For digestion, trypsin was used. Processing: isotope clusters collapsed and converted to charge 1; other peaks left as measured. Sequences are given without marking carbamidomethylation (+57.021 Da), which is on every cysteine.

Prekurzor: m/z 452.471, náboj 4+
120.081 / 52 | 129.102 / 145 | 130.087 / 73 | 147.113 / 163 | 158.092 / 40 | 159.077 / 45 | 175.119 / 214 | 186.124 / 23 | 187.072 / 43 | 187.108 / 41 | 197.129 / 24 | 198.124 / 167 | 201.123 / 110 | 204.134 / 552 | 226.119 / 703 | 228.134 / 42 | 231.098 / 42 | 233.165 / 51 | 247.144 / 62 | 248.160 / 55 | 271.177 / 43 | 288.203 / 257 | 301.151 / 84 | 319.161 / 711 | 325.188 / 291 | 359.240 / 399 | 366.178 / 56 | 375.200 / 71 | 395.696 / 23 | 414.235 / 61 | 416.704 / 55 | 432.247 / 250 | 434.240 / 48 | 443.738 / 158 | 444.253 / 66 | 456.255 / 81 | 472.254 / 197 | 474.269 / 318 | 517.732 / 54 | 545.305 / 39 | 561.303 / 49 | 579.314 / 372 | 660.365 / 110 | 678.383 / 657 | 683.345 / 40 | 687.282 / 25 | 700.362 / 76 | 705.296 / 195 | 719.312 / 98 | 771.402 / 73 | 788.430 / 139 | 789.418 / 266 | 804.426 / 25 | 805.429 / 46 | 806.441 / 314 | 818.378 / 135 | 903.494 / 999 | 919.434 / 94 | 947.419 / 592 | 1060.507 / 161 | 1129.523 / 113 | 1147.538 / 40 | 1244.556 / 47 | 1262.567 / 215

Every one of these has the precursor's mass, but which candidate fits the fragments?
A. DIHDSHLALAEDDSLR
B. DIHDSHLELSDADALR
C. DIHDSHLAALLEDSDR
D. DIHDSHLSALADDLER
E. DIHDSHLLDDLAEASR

B = DIHDSHLELSDADALR. b and y ions matched in the spectrum: 5 for A, 12 for B, 4 for C, 4 for D and 4 for E.

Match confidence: 99%
Assignments:
* 175.119 = y_1
* 288.203 = y_2
* 359.240 = y_3
* 474.269 = y_4
* 545.305 = y_5
* 366.178 = b_3
* 705.296 = b_6
* 818.378 = b_7
* 947.419 = b_8
* 1060.507 = b_9
* 1147.538 = b_10
* 1262.567 = b_11
* 158.092 = y_1-NH3
* 271.177 = y_2-NH3
* 456.255 = y_4-H2O
* 687.282 = b_6-H2O
* 1129.523 = b_10-H2O
* 1244.556 = b_11-H2O
* 201.123 = a_2
* 919.434 = a_8